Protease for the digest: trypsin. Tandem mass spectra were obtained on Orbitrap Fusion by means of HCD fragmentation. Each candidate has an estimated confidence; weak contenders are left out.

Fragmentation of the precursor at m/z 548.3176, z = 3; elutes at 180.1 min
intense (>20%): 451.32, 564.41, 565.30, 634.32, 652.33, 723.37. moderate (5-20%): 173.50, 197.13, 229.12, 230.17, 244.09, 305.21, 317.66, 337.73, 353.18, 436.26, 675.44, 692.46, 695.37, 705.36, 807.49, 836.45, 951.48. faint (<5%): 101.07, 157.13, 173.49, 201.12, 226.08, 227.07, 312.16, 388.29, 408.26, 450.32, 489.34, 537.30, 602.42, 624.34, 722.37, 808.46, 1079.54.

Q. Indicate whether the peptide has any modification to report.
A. Yes. The peptide carries the following: a TMTpro tag on the N-terminus and a TMTpro tag on K9.

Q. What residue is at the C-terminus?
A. Lysine [K].

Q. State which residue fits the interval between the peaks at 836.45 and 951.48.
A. Delta = 115.03; match: aspartate (D) (residue mass 115.03).

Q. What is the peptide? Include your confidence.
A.
- [TMTpro]-MESALDQLK[TMTpro] (0.99)

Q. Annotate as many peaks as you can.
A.
ion	m/z
y1	451.32
b4	723.37
b3	652.33
y2	564.41
b3-H2O	634.32
b2	565.30
b6	951.48
a4	695.37
b1	436.26
b4-H2O	705.36
b5	836.45
y3-NH3	675.44
DQ internal	244.09
LD internal	229.12
y4	807.49
cleaved tag	305.21
y3	692.46
imm. Q	101.07
b7	1079.54
a1	408.26
LD-CO internal	201.12
a3	624.34
a2	537.30
a5	808.46

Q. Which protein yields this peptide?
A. Transaldolase (Taldo1, Q93092), residues 11 to 19.

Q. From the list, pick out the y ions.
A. y1, y2, y3 and y4.

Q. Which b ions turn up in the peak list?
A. b1, b2, b3, b4, b5, b6 and b7.

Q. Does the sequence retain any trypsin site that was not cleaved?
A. No site was missed.